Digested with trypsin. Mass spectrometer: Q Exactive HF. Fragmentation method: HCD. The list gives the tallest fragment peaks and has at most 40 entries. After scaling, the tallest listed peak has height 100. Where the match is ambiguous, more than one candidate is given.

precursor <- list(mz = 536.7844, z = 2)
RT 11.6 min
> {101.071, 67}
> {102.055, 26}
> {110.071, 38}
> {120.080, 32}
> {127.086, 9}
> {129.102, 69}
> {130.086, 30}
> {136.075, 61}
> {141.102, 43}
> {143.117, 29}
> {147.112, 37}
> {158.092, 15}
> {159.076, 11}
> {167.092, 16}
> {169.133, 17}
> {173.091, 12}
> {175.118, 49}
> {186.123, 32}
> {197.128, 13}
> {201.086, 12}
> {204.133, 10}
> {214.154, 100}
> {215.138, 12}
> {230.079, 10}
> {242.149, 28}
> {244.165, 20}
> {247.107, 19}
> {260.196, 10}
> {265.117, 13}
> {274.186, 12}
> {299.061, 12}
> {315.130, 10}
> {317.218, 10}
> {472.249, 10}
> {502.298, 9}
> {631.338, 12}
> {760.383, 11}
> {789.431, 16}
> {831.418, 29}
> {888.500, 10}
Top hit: [+57.0215]-ALAEAGADAVK
Estimated confidence: 70%
Other possibilities: n/a
Measured neutral mass: 1071.554 Da
Fragment assignments: a2 214.154; y1-H2O 129.102; a1 101.071; y1 147.112; y1-NH3 130.086; y9 831.418; b2 242.149; immonium E 102.055; y7 631.338; y8 760.383; int(AGAD) 315.130; y3 317.218